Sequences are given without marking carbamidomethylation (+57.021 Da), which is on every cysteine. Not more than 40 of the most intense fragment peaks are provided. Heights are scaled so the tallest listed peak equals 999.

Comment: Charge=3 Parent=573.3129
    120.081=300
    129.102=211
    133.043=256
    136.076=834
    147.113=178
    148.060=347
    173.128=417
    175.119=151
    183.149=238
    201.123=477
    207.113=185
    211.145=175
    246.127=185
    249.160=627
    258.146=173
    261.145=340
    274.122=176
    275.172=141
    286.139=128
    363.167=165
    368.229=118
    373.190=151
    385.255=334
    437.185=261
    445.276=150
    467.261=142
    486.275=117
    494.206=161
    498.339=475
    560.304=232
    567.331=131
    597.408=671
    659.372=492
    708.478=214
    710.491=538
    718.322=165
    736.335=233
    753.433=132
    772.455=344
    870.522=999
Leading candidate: QYAMIEPLIVDAVQK
Chance of being right: 0.99
Modified residues: none; Molecular formula: C78H128N18O23S; Theoretical neutral mass: 1716.9120 Da; Intensity explained: 32%; Cleavages seen: 9 of 14; Source protein: 3-methyl-2-oxobutanoate hydroxymethyltransferase (panB, A0A857DKQ3); Taxon: Dehalobacter restrictus
Identified fragments:
- 129.102: y1-H2O+
- 136.076: imm(Y)
- 147.113: y1+
- 258.146: y2-NH3+
- 274.122: b2-H2O+
- 275.172: y2+
- 286.139: VDA internal
- 363.167: b3+
- 445.276: y4+
- 494.206: b4+
- 560.304: y5+
- 659.372: y6+
- 718.322: b6-H2O+
- 736.335: b6+
- 772.455: y7+

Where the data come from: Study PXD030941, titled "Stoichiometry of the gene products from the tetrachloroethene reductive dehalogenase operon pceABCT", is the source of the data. Derived from Dehalobacter restrictus. Proteolysis: trypsin. Precursors were fragmented using HCD; instrument: Orbitrap Exploris 480.